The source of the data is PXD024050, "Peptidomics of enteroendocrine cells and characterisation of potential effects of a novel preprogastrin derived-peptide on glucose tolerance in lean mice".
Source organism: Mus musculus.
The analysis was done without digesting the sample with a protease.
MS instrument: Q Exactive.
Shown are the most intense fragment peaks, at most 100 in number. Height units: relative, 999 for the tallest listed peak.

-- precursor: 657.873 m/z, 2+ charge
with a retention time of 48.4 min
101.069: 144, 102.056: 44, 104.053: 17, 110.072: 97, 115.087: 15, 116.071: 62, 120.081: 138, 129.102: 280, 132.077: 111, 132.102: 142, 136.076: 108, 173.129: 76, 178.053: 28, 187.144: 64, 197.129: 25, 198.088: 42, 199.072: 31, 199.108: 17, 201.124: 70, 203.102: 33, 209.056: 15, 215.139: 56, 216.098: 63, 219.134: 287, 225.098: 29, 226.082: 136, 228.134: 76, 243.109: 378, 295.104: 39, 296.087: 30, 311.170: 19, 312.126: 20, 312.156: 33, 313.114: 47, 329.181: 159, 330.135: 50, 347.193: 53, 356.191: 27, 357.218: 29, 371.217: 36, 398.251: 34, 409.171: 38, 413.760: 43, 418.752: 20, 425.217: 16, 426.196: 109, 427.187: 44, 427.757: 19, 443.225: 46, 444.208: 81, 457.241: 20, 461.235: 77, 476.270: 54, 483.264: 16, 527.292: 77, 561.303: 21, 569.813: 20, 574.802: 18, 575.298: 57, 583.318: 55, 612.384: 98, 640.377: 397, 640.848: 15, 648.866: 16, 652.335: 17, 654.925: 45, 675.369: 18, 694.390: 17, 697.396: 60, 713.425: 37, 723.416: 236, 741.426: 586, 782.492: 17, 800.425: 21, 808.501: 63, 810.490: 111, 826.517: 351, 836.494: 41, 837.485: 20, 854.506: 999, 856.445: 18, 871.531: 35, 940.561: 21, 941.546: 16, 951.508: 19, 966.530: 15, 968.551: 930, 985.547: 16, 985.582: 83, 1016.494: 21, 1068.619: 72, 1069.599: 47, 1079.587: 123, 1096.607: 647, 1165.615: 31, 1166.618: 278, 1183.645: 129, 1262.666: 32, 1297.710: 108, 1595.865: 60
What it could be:
* AGIREITINQSL | 99%
PTMs: none | Elemental formula: C56H99N17O19 | Backbone bonds with an ion: 8 of 11 | Neutral mass: 1313.731 Da
Annotation:
101.069 a2
102.056 imm E
132.102 y1
187.144 int IT-CO
197.129 int IT-H2O
198.088 int QS-H2O
201.124 y2-H2O
215.139 int IT
216.098 int QS
219.134 y2
228.134 int IN
243.109 int NQ
329.181 y3-H2O
347.193 y3
356.191 int INQ
371.217 b7 2+
398.251 b4
418.752 b8-H2O 2+
427.757 b8 2+
443.225 y4-H2O
444.208 y4-NH3
457.241 int TINQ
461.235 y4
476.270 b9-NH3 2+
527.292 b5
583.318 b11-H2O 2+
612.384 a6
640.377 b6
648.866 precursor-H2O 2+
675.369 y6
723.416 b7-H2O
741.426 b7
826.517 a8
836.494 b8-H2O
837.485 b8-NH3
854.506 b8
940.561 a9
968.551 b9
1068.619 a10
1079.587 b10-NH3
1096.607 b10
1166.618 b11-NH3
1183.645 b11